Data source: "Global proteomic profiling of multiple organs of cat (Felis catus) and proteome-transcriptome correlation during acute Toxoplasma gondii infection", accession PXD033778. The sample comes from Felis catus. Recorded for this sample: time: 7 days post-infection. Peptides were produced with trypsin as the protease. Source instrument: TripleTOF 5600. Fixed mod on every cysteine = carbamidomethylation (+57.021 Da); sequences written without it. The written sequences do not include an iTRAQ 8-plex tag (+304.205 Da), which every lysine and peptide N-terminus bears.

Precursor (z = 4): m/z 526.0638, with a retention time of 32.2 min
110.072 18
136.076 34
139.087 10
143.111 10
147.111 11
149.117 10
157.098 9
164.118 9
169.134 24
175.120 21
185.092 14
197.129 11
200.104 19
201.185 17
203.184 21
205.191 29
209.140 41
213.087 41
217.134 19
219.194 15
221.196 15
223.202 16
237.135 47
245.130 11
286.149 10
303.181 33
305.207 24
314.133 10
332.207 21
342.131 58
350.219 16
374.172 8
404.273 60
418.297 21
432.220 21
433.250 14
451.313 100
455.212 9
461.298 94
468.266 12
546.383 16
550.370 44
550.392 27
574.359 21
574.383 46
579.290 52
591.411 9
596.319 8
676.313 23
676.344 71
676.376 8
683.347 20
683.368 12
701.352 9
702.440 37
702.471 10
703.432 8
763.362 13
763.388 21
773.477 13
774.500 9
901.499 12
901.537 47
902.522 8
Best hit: VGLQAQPVPDEIVK
How sure: confident, 99%
Could also be: n/a
Modified residues: only the fixed ones | Elemental formula: C81[13C]14H161N23[15N]2O27 | Mass error: -6.8 ppm | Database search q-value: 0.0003 | Species: Felis catus | Observed mass: 2100.226 Da | Stretches of unproven order: P7-I12
Labelled peaks: {"y1+ +K": 451.313, "y2+ +V": 550.392, "b1+ +V": 404.273, "b2+ +G": 461.298, "b3+ +L": 574.383, "b4+ +Q": 702.440, "b5+ +A": 773.477, "b6+ +Q": 901.537, "y4-H2O+": 774.500, "a3+": 546.383, "internal PDEI": 455.212}